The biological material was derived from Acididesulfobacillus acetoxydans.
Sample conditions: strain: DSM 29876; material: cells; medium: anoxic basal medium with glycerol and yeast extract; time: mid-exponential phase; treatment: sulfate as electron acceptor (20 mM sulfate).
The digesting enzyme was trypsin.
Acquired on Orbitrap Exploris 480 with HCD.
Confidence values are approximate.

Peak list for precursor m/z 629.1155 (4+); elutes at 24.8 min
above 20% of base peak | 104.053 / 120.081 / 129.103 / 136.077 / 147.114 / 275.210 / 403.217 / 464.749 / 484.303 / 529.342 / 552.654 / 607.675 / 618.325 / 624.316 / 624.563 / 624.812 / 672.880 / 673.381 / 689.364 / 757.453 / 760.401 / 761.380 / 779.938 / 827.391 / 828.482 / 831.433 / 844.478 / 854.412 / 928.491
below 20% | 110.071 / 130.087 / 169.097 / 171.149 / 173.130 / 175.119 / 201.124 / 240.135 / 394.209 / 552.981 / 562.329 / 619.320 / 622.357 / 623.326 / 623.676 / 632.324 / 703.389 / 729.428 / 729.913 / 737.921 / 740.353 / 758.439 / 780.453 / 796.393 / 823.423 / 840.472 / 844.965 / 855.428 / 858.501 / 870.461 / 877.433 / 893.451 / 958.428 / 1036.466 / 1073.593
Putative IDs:
1) KLSSLLDTPTITGLNKQVDVDKK 99%
Monoisotopic mass: 2512.4112 Da | Precursor mass error: +8.6 ppm | Taxon: Acididesulfobacillus acetoxydans | Observed mass: 2512.433 Da | Residues whose order the peaks leave open: K1-L5, L6-D7, G13-L14, N15-Q17, V18-D21
Ion assignments: y1 147.11; y2 275.21; y6 703.39; y9 1073.59; y11++ 622.36; y12++ 672.88; y13++ 729.43; y14++ 779.94; y15++ 828.48; y15+++ 552.65; b5 529.34; b7 757.45; b8 858.50; y1-H2O 129.10; y1-NH3 130.09; b8-H2O 840.47; y12++ 13C 673.38
Likely also present: AQAGEALEGMPAAAGDSLAR/3 at m/z 629.31, with y1 175.12; y6 618.33; y7 689.36; y8 760.40; b9 827.39; y9 831.43; y10 928.49